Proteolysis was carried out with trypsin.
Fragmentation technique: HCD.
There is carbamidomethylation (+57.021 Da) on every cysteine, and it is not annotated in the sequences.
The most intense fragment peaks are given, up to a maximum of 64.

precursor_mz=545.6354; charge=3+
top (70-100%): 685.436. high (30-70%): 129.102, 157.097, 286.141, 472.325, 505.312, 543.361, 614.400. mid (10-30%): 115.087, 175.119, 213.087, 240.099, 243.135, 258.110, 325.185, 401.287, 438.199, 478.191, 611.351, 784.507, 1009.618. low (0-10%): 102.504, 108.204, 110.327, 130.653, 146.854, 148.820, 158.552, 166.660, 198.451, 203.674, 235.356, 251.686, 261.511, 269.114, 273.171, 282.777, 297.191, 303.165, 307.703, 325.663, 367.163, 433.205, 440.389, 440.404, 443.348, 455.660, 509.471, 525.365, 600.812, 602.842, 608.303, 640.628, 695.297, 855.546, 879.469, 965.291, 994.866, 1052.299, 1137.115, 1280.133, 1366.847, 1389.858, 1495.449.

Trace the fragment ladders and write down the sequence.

The neutral mass is 1633.884 Da for the 3+ precursor at m/z 545.6354.

Series: y; read from: C-terminus; start: water plus a proton (19.018):
y1 175.119: +156.101 = R
y3 401.287: +226.168 = possibly L/I + L/I
y4 472.325: +71.038 = A
y5 543.361: +71.036 = A
y6 614.400: +71.039 = A
y7 685.436: +71.036 = A
y8 784.507: +99.071 = V
y9 855.546: +71.039 = A
y11 1009.618: +154.072 = a gap, perhaps G + P
Beyond the last y ion, up to the whole peptide (MH+): 625.27 = an open gap

The b series goes from the N-terminus, and its starting value is a proton (1.007):
b? 157.097: +156.090 = a gap, perhaps R, or G + V
b? 286.141: +129.044 = E

The complement of y 1009.618 lies 340.14 from b 286.141: an open gap

These singly charged ions give only part of the sequence: [gap 156.090]E[gap 340.14][gap 154.072]AVAAAA[gap 226.168]R.

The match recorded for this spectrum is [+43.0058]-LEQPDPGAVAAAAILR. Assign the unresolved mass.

[+43.0058]-L weighs 156.090, for the gap of 156.090.
QPD weighs 340.138, for the gap of 340.14.
PG weighs 154.074, for the gap of 154.072.
IL weighs 226.168, for the gap of 226.168.
Peptide mass: 1633.879 Da (calculated).

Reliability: 99%
Peak identities: 175.119: y1 +R, 401.287: y3 +IL, 472.325: y4 +A, 543.361: y5 +A, 614.400: y6 +A, 307.703: y6++, 685.436: y7 +A, 784.507: y8 +V, 855.546: y9 +A, 1009.618: y11 +PG, 505.312: y11++, 611.351: y13++ +PD, 157.097: b1 +[+43.0058]-L, 286.141: b2 +E, 602.842: y13-NH3++, 129.102: a1, 213.087: int(PD), 240.099: int(EQ-H2O), 258.110: int(EQ), 367.163: int(PDPG), 438.199: int(QPDP)